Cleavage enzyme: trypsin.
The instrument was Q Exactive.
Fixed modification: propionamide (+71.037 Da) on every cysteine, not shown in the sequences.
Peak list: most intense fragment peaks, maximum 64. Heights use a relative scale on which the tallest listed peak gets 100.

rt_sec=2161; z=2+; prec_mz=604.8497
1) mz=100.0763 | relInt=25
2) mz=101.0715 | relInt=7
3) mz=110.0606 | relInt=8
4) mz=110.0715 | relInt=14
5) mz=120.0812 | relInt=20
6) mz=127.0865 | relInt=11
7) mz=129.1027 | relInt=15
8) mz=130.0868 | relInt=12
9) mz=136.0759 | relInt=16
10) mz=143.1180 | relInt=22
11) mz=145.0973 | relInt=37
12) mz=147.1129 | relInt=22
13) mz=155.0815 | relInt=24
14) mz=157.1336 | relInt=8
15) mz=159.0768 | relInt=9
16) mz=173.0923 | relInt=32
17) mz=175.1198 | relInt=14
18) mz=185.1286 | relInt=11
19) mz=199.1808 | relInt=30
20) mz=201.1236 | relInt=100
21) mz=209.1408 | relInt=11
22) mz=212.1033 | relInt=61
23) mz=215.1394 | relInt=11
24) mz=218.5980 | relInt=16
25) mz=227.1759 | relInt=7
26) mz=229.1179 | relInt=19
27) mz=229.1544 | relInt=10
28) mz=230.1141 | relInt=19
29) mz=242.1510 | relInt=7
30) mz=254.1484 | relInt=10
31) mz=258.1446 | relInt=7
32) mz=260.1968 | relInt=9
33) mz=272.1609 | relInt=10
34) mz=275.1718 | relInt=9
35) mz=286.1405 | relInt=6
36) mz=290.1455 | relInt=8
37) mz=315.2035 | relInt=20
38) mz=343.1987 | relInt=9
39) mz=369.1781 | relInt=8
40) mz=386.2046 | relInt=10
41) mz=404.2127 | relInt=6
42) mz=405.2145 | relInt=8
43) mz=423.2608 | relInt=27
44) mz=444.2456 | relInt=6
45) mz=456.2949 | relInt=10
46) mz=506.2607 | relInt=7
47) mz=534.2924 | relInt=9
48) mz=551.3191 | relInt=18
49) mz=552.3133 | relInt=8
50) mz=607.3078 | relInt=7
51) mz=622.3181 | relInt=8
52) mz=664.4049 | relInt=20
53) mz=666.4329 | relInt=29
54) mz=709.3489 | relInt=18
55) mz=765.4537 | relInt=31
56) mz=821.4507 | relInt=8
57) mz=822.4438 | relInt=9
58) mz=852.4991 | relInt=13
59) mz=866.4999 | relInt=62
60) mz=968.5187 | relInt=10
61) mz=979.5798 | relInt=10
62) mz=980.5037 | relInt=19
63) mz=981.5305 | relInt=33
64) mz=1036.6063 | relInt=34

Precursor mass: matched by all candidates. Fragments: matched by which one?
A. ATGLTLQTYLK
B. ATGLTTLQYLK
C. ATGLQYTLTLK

Candidate B, ATGLTTLQYLK. Compare the matched b and y ions: 11 for A, 13 for B and 8 for C.

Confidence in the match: almost certain, 99%
Peak assignments:
ion	m/z
imm. Q	101.0715
y1-18	129.1027
y1-17	130.0868
imm. Y	136.0759
a2	145.0973
y1	147.1129
b2-18	155.0815
internal TG	159.0768
b2	173.0923
b3-18	212.1033
internal LT	215.1394
b3	230.1141
internal LQ	242.1510
internal TGL-18	254.1484
y2	260.1968
internal TGL	272.1609
a4	315.2035
b4	343.1987
internal LQY	405.2145
y3	423.2608
b5	444.2456
internal TLQY	506.2607
y4-17	534.2924
y4	551.3191
y5	664.4049
y6	765.4537
y7	866.4999
y8	979.5798
y9	1036.6063